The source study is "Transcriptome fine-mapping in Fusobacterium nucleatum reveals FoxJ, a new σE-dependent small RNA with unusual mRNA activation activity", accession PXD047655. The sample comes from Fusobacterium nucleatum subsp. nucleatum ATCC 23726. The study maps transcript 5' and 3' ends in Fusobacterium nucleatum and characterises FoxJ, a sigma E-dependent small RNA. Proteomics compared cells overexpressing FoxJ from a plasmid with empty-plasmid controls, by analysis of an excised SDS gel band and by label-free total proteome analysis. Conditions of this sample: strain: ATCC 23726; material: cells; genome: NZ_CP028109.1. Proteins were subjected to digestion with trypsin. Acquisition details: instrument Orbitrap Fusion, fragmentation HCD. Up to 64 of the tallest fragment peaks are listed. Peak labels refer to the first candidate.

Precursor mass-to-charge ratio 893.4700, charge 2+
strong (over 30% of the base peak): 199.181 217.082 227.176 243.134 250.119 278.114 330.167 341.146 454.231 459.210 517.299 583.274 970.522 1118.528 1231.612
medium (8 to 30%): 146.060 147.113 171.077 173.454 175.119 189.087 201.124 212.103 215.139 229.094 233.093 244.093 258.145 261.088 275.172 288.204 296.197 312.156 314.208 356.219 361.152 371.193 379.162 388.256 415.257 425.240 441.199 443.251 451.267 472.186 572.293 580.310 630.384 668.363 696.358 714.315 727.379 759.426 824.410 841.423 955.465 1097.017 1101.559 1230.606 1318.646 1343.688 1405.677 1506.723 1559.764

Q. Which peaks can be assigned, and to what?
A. y1 +K 147.11, y2 +Q 275.17, y3 +I 388.26, y4 +E 517.30, y5 +I 630.38, y6 +E 759.43, y8 +PN 970.52, y9 +M 1101.56, y10 +E 1230.61, y11 +L 1343.69, y13 +SE 1559.76, b2 +II 227.18, b3 +S 314.21, b4 +E 443.25, y2-NH3 258.15, b3-H2O 296.20, b4-H2O 425.24, a2 199.18, a4 415.26, internal ISE-H2O 312.16, internal ISE 330.17, internal PNE 341.15, internal IEI 356.22, internal EIQ 371.19, internal PNEI 454.23, internal SELE 459.21, internal EMPN 472.19, internal PNEIE 583.27, internal PNEIEI 696.36

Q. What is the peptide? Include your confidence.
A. IISELEMPNEIEIQK (confident)
Another precursor seems to contribute: NYTSSIYNNFEYIR (2+), giving y1 175.12, b2 278.11, y2 288.20, b3 379.16, y3 451.27, y4 580.31, y5 727.38, y6 841.42, y7 955.47, y8 1118.53, y9 1231.61, y10 1318.65, y11 1405.68, y12 1506.72